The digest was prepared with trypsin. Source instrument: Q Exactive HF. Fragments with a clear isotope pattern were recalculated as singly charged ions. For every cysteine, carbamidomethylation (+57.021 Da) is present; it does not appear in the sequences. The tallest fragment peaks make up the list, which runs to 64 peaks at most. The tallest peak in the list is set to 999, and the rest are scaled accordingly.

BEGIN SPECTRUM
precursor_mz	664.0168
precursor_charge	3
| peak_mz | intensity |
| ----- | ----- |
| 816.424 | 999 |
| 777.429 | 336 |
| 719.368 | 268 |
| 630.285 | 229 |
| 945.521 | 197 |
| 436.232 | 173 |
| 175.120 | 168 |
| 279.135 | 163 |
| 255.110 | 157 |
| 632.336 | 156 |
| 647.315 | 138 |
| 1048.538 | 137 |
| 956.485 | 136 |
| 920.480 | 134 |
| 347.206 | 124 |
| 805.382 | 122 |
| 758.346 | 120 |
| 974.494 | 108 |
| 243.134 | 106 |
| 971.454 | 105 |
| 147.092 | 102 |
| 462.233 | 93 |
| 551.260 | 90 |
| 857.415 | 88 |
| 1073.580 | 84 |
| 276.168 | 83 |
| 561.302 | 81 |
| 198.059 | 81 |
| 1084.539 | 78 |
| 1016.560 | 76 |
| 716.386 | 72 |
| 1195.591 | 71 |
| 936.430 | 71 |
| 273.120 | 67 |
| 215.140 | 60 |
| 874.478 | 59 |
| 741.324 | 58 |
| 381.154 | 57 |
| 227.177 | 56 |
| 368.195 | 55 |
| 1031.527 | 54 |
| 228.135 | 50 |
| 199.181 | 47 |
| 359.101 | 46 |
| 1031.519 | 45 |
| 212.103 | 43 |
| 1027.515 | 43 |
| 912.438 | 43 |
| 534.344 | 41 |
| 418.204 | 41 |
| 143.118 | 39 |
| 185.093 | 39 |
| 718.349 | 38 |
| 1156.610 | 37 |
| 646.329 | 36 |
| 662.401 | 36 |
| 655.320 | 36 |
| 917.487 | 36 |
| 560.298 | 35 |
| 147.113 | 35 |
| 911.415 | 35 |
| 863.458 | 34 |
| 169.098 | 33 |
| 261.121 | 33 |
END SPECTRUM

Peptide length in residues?
21 amino acid residues.

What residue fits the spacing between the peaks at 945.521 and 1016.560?
The residue mass of alanine (A) is 71.037, which matches the gap of 71.039.

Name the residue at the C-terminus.
The residue is arginine (R).

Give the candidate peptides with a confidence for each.
LLVAHGADPAAGTPSAVDTAR
Posterior probability: 0.99

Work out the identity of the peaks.
ion	m/z
int(PA)	169.098
y1	175.120
int(PS)	185.093
a2	199.181
b2	227.177
y3	347.206
int(HGAD)	381.154
y4	462.233
b5	534.344
y5	561.302
y6	632.336
b7	662.401
y7	719.368
b8	777.429
y8	816.424
b9	874.478
b10	945.521
y10-H2O	956.485
y10	974.494
b11	1016.560
y11-H2O	1027.515
b12	1073.580
b13-H2O	1156.610

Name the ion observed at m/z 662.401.
m/z 662.401 corresponds to b7, i.e. the first 7 residues (LLVAHGA), charge 1+.

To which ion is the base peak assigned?
What appears at m/z 816.424 is y8, namely the last 8 residues (PSAVDTAR), charge 1+.

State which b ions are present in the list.
b2, b5, b7, b8, b9, b10, b11 and b12.